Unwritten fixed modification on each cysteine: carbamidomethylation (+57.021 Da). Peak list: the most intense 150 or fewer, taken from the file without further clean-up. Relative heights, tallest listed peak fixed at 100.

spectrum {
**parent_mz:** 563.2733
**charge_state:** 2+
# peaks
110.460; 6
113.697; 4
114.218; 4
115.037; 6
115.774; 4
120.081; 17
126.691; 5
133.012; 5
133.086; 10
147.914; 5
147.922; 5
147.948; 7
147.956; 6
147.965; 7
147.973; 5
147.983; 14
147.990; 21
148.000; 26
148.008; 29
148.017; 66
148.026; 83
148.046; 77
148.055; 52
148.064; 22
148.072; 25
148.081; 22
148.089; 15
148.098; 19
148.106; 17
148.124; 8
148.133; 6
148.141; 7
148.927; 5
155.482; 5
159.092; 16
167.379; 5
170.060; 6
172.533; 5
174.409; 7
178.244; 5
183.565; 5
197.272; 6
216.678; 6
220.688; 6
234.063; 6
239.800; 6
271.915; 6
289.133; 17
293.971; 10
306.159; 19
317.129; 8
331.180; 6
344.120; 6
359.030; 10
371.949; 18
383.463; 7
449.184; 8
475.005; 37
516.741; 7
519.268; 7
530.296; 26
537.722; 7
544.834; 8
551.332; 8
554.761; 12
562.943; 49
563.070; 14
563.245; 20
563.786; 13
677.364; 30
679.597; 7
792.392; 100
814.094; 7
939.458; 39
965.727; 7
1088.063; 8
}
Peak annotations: 530.296 is y4, 677.364 is y5 +F, 792.392 is y6 +D, 939.458 is y7 +F, 449.184 is b3 +WFD, 306.159 is a2, 554.761 is precursor-NH3++, 120.081 is imm(F), 159.092 is imm(W)
Top candidate: WFDFPFTR(+10) [99%]
Molecular formula: C51[13C]6H70N8[15N]4O12
Calculated mass: 1124.5319 Da
Mass error: +0.1 ppm
Explained intensity: 22%
Backbone bonds with an ion: 4 of 7
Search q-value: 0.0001
Measured neutral mass: 1124.532 Da
Order not fixed by the main ion series: P5-R8

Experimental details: Organism of origin: Homo sapiens. Sample details: strain: Jurkat T cells with heavy-labelled Raji B cells; material: PD-1-OST affinity-purified complexes from cell lysate; extract: Strep-Tactin affinity purification. Protease for the digest: trypsin. For these measurements the instrument was Orbitrap Fusion Lumos. Fragments with a clear isotope pattern were recalculated as singly charged ions.